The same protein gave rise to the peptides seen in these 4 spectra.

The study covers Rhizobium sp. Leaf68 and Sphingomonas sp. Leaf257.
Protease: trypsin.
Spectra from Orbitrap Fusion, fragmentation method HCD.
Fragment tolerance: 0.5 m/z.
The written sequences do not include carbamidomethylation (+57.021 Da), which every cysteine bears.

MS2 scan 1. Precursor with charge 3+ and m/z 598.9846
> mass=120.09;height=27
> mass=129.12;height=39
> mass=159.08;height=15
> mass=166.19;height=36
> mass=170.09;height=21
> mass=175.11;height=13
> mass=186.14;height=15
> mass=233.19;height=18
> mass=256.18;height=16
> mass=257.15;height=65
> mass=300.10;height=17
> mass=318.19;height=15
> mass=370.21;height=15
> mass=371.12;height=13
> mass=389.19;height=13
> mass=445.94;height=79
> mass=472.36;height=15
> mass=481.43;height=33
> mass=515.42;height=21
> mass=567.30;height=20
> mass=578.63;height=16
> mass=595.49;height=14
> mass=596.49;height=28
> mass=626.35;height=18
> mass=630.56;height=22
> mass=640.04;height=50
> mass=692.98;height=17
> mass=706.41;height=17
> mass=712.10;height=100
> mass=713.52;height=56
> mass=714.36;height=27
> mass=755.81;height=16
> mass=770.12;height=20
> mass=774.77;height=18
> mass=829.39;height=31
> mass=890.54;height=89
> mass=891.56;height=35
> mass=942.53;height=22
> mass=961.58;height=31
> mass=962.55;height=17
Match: AGQLFSTEAPYDIVRK (0.99)
Fragment matches:
- 120.09: imm F
- 129.12: b2
- 257.15: b3
- 370.21: b4
- 445.94: y7^2+
- 472.36: y8-H2O^2+
- 481.43: y8^2+
- 515.42: y4
- 596.49: y10^2+
- 630.56: y5
- 640.04: y11^2+
- 713.52: y12^2+
- 770.12: y13^2+
- 890.54: y7
- 891.56: y7 iso1
- 961.58: y8
- 962.55: y8 iso1

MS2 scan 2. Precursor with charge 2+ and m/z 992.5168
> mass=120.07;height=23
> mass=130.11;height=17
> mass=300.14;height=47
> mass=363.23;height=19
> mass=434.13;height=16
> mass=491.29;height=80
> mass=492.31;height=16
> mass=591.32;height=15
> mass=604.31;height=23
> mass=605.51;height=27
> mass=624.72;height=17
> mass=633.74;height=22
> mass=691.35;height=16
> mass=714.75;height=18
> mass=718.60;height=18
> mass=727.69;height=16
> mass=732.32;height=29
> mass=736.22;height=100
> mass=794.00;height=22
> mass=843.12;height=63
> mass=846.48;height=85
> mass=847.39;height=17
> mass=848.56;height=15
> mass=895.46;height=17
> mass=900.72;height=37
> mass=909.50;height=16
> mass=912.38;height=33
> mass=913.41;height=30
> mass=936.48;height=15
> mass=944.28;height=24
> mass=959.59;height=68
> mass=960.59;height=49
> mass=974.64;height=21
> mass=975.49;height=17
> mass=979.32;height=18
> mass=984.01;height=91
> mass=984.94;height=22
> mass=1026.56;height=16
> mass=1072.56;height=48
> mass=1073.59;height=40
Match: LADVDGFGHLLNQIGASTR (0.99)
Fragment matches:
- 120.07: imm F
- 300.14: b3
- 363.23: y3
- 434.13: y4
- 491.29: y5
- 492.31: y5 iso1
- 604.31: y6
- 605.51: y11^2+
- 633.74: y12^2+
- 732.32: y7
- 736.22: y14^2+
- 843.12: y16^2+
- 846.48: y8
- 847.39: y8 iso1
- 900.72: y17^2+
- 912.38: b9
- 959.59: y9
- 960.59: y9 iso1
- 1072.56: y10
- 1073.59: y10 iso1

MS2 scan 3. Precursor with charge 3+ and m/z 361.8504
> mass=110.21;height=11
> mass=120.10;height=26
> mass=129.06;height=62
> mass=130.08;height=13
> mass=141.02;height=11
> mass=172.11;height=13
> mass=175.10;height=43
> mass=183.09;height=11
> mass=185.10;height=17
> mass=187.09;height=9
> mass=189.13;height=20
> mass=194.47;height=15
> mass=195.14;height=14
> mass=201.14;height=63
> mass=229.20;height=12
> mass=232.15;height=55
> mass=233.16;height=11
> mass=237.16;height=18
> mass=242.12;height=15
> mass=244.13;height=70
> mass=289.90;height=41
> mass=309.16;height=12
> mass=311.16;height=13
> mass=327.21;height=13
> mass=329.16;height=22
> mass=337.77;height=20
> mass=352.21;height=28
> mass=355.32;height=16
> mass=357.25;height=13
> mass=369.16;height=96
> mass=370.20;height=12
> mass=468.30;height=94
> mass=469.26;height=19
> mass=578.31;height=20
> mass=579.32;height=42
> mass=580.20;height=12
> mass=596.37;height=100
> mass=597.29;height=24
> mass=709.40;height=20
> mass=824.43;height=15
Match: MGADIQVHGR (0.99)
Fragment matches:
- 110.21: imm H
- 175.10: y1
- 185.10: y3^2+
- 189.13: b2
- 232.15: y2
- 237.16: y6^3+
- 242.12: b3-H2O
- 352.21: y3-NH3
- 355.32: y6^2+
- 369.16: y3
- 370.20: y3 iso1
- 468.30: y4
- 469.26: y4 iso1
- 596.37: y5
- 597.29: y5 iso1
- 709.40: y6
- 824.43: y7

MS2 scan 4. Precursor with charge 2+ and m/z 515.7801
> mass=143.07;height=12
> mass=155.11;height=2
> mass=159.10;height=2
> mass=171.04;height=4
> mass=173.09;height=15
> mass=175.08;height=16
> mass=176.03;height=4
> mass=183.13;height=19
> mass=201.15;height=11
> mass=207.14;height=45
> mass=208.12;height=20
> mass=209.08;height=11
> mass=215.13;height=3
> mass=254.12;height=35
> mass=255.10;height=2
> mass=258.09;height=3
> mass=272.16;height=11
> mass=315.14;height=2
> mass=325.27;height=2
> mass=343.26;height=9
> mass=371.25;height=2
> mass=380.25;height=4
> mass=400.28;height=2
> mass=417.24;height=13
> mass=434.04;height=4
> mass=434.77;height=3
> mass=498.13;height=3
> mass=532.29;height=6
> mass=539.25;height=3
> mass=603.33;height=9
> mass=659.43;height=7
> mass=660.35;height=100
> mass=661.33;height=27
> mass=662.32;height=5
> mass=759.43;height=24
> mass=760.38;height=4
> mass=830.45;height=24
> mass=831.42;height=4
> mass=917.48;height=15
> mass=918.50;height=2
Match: LSAVGADIER (0.99)
Fragment matches:
- 173.09: a2
- 175.08: y1
- 183.13: b2-H2O
- 201.15: b2
- 254.12: b3-H2O
- 272.16: b3
- 343.26: a4
- 371.25: b4
- 380.25: y7^2+
- 417.24: y3
- 532.29: y4
- 603.33: y5
- 660.35: y6
- 661.33: y6 iso1
- 759.43: y7
- 760.38: y7 iso1
- 830.45: y8
- 831.42: y8 iso1
- 917.48: y9
- 918.50: y9 iso1

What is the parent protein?
UDP-N-acetylglucosamine 1-carboxyvinyltransferase (murA, A0A7Y7QUU0, Sphingomonas sanguinis).

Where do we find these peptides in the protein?
LADVDGFGHLLNQIGASTR (47-65), AGQLFSTEAPYDIVRK (82-97), MGADIQVHGR (349-358), LSAVGADIER (414-423).

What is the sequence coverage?
The covered part amounts to 55 of 426 residues (13%).